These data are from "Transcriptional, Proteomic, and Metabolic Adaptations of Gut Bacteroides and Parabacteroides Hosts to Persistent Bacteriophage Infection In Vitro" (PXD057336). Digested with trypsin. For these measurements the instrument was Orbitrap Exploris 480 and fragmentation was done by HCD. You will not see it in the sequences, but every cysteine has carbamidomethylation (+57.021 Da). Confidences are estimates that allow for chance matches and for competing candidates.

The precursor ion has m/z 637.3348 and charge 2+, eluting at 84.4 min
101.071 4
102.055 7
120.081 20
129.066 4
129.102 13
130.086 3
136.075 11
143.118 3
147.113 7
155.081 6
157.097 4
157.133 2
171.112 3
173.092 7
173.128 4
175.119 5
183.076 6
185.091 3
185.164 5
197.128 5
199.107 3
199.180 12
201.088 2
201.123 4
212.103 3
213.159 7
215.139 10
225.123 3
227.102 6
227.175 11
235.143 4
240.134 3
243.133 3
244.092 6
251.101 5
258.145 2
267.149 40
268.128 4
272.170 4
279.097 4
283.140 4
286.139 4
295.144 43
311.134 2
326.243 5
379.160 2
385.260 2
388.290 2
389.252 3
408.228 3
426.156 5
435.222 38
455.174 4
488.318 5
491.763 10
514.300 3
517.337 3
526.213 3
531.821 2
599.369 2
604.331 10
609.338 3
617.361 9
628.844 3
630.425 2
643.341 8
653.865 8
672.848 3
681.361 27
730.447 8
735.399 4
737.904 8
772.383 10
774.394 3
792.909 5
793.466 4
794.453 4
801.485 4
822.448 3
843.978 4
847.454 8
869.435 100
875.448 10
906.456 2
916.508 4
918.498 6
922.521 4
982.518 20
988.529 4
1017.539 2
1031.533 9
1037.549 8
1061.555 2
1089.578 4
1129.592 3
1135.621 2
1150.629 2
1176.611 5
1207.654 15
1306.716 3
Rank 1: ELDDALEVITR
Confidence: 0.90
Formula: C54H92N14O21
Calculated monoisotopic mass: 1272.6561 Da
Precursor mass error: -0.9 ppm
Bonds covered: 8 of 10
Measured neutral mass: 1272.655 Da
Order not shown by the fragments: E1-L2, I9-T10
Peak annotations: a1 at 102.055 | y1 at 175.119 | a2 at 215.139 | b2-18 at 225.123 | b2 at 243.133 | y3 at 389.252 | b4-18 at 455.174 | y4 at 488.318 | b5-18 at 526.213 | y5 at 617.361 | y6 at 730.447 | y7 at 801.485 | y8 at 916.508 | y9 at 1031.533